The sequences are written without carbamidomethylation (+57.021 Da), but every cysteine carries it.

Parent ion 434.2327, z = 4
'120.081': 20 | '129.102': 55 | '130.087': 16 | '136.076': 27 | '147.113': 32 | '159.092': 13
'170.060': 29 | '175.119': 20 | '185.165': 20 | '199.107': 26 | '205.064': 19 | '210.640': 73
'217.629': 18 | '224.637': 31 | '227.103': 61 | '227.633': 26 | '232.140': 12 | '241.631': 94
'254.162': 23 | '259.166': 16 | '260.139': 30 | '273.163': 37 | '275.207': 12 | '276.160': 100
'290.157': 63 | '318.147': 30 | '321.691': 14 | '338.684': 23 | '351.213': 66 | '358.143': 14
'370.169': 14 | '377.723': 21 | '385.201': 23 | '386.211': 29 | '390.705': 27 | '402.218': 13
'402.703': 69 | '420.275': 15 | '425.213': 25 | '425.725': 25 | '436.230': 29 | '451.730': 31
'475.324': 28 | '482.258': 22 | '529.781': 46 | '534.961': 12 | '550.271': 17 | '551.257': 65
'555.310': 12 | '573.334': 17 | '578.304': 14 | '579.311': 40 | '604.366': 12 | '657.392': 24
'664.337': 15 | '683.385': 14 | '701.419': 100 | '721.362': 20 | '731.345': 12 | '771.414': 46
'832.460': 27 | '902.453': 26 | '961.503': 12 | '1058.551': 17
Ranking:
- MPRPPPPEMPESLKK | very strong, 99%
PTMs: none | Theoretical neutral mass: 1732.9004 Da | Intensity explained: 41% | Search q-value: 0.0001 | Taxon: Psylliodes chrysocephalus | Precursor neutral mass: 1732.902 Da | Order taken from the database: P2-R3, S12-L13
Peaks accounted for: 129.102 is y1-H2O | 130.087 is y1-NH3 | 147.113 is y1 | 241.631 is b4 2+ | 275.207 is y2 | 290.157 is b5 2+ | 338.684 is b6 2+ | 351.213 is y6 2+ | 358.143 is internal-PEM | 385.201 is b3 | 451.730 is b8 2+ | 475.324 is y4 | 482.258 is b4 | 529.781 is y9 2+ | 534.961 is y14 3+ | 555.310 is internal-PESLK | 578.304 is y10 2+ | 579.311 is b5 | 604.366 is y5 | 701.419 is y6 | 832.460 is y7 | 902.453 is b8 | 961.503 is y8 | 1058.551 is y9

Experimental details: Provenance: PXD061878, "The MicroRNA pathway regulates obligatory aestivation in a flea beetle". The sample was prepared from Psylliodes chrysocephalus. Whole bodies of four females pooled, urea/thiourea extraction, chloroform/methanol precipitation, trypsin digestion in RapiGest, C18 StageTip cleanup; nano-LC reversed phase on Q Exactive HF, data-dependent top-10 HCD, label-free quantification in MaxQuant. Conditions of this sample: material: whole body, adult females (pool of 4). Peptides were produced with trypsin as the protease. Fragmentation technique: HCD.